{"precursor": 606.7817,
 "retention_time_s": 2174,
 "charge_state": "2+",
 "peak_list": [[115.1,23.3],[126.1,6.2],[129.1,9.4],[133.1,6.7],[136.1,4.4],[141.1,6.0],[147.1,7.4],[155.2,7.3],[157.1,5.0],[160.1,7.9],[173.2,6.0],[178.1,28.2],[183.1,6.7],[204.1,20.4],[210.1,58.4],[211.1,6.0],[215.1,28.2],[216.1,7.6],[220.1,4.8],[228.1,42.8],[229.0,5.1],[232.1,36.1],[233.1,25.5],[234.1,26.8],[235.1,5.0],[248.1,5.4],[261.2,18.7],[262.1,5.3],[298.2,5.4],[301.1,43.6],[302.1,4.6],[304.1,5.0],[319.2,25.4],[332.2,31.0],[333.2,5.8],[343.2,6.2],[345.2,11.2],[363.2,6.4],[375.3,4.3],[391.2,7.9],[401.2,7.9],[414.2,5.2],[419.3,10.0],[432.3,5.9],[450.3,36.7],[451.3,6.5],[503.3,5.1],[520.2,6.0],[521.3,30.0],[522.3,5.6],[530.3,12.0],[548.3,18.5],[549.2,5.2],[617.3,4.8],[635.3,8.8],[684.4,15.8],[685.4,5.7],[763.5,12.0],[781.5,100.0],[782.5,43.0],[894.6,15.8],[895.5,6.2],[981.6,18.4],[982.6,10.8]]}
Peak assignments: 147.1 is y1+; 234.1 is y2+; 363.2 is y3+; 450.3 is y4+; 521.3 is y5+; 261.2 is y5++; 684.4 is y6+; 781.5 is y7+; 894.6 is y8+; 981.6 is y9+; 232.1 is b2+; 319.2 is b3+; 763.5 is b7+; 129.1 is y1-H2O+; 345.2 is y3-H2O+; 503.3 is y5-H2O+; 301.1 is b3-H2O+; 414.2 is b4-H2O+; 204.1 is a2+; 136.1 is imm(Y); 451.3 is y4+ isotope; 522.3 is y5+ isotope; 685.4 is y6+ isotope; 782.5 is y7+ isotope; 895.5 is y8+ isotope; 982.6 is y9+ isotope
Candidates:
1. AC[Carbamidomethyl]SLPYASESK - 0.99
Modified residues: carbamidomethylation on C2
Chemical formula: C51H81N13O19S
Backbone bonds with an ion: 9 of 10
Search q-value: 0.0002
Observed mass: 1211.549 Da
Residues whose order the peaks leave open: A1-C2

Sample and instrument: The digestion used trypsin. Fragmentation technique: HCD. MS2 resolution: low (0.5 m/z tolerance).